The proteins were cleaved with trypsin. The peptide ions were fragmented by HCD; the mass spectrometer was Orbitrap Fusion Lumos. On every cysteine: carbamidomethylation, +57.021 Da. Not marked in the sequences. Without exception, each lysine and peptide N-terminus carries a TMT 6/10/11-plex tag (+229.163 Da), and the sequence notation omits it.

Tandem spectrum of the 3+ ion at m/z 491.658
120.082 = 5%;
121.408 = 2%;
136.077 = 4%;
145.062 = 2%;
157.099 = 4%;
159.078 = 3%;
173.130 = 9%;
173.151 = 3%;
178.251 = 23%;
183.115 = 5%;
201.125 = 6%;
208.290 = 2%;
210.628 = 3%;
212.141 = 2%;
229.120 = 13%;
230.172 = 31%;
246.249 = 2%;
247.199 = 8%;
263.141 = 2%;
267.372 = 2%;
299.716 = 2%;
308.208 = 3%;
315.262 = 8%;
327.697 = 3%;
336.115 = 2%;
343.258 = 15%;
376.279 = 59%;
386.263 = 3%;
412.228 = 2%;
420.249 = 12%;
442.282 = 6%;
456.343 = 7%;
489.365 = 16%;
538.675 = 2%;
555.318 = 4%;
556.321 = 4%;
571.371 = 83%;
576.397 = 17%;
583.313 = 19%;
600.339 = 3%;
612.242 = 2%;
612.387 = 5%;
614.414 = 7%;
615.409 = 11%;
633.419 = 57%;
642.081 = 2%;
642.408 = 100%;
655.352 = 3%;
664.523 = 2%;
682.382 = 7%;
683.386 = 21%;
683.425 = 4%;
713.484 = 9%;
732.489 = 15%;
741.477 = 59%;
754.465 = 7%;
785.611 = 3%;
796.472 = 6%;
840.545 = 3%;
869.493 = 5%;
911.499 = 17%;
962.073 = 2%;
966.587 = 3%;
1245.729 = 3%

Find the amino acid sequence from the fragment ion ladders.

Precursor m/z 491.658, charge 3+, neutral mass 1471.952 Da.

y-ion series, C-terminus onward, starting at 19.018 (water plus a proton):
y1 376.279: +357.261 = K(+229.16)
y2 489.365: +113.086 = L/I
y3 576.397: +87.032 = S
y4 633.419: +57.022 = G
y5 732.489: +99.070 = V
MH+ minus the last y ion: 740.47 = a gap, not read here

b-ion ladder, read starting at the N-terminus, from a single proton (1.007):
b1 343.258: +342.251 = L/I with the terminal +229.16
b2 456.343: +113.085 = L/I
b3 571.371: +115.028 = D
b4 642.408: +71.037 = A
b5 741.477: +99.069 = V
b6 840.545: +99.068 = V

Result: IIDAVVGSLK, 1471.938 Da (calculated). Telling L from I takes more than these masses.

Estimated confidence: 99%
Peak labels: 376.279: y(1) | 489.365: y(2) | 576.397: y(3) | 633.419: y(4) | 732.489: y(5) | 343.258: b(1) | 456.343: b(2) | 571.371: b(3) | 642.408: b(4) | 741.477: b(5) | 840.545: b(6) | 615.409: y(4)-H2O | 308.208: y(4)-H2O²⁺ | 966.587: b(8)-H2O | 315.262: a(1) | 614.414: a(4) | 713.484: a(5) | 145.062: int GS | 157.099: int VG | 173.130: int SL-CO | 183.115: int SL-H2O | 201.125: int SL | 229.120: int ID | 230.172: intact tag